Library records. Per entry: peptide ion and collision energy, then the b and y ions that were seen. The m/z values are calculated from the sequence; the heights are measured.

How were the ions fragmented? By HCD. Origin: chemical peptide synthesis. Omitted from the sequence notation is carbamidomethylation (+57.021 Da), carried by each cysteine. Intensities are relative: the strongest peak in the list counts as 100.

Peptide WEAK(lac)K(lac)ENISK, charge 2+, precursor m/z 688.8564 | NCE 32
147.11 31 y1
234.14 72 y2
295.66 8 y5++
316.13 77 b2
347.23 18 y3
387.17 24 b3
394.20 2 b5++
395.72 2 y6++
461.27 28 y4
495.78 6 y7++
531.30 8 y8++
587.28 16 b4
590.31 100 y5
615.80 1 b9++
790.43 92 y6
916.44 1 b6
990.55 10 y7
1061.58 66 y8
1143.57 1 b8
1190.63 27 y9

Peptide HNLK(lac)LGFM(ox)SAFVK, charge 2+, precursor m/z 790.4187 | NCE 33
147.11 49 y1
246.18 30 y2
252.11 100 b2
365.19 33 b3
368.21 6 b6++
393.25 19 y3
441.75 10 b7++
464.29 9 y4
515.26 13 b8++
551.32 14 y5
558.78 9 b9++
565.31 47 b4
678.39 23 b5
698.35 7 y6
735.41 18 b6
882.48 17 b7
902.44 27 y8
1015.53 21 y9
1029.52 6 b8
1116.55 5 b9
1187.59 9 b10
1215.64 26 y10
1328.73 13 y11
1334.66 7 b11
1442.77 6 y12

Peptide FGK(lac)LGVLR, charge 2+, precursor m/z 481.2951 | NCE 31
175.12 89 y1
205.10 15 b2
279.19 1 y5++
288.20 17 y2
379.25 11 y6++
387.27 10 y3
394.24 1 b7++
405.21 77 b3
407.76 1 y7++
444.29 93 y4
518.30 5 b4
557.38 100 y5
575.32 2 b5
757.49 23 y6
814.51 65 y7

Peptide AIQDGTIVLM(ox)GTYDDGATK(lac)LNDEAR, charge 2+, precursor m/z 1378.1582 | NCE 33
175.12 93 y1
375.20 69 y3
490.23 55 y4
586.28 38 b6
604.27 90 y5
717.35 94 y6
917.47 53 y7
1146.57 100 y10
1261.60 43 y11

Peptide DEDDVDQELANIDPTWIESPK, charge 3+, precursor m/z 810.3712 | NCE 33
147.11 23 y1
244.17 27 y2
245.08 34 b2
331.20 20 y3
360.10 15 b3
460.24 11 y4
475.13 20 b4
479.26 15 y8++
573.32 12 y5
574.20 14 b5
759.40 25 y6
817.28 12 b7
860.45 20 y7
946.33 20 b8
957.50 100 y8
1072.53 58 y9
1299.66 16 y11

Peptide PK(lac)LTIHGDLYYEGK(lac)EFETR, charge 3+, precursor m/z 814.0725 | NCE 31
175.12 100 y1
276.17 26 y2
298.18 18 b2
381.73 8 b6++
405.21 3 y3
410.24 6 b7++
411.26 13 b3
441.22 6 y6++
467.75 59 b8++
469.73 4 y7++
512.31 11 b4
524.30 51 b9++
534.25 2 y8++
552.28 15 y4
605.83 16 b10++
625.39 12 b5
681.32 13 y5
687.36 2 b11++
697.32 1 y10++
751.88 2 b12++
762.45 5 b6
880.45 1 b14++
881.44 8 y6
938.46 35 y7
944.97 7 b15++
1015.48 4 y16++
1018.50 2 b16++
1047.58 14 b9
1067.50 22 y8
1072.02 2 y17++
1172.08 6 y18++
1210.65 7 b10
1230.56 20 y9
1373.71 2 b11
1393.63 11 y10
1502.75 2 b12
1506.71 2 y11
1559.77 3 b13
1621.74 1 y12
1678.76 8 y13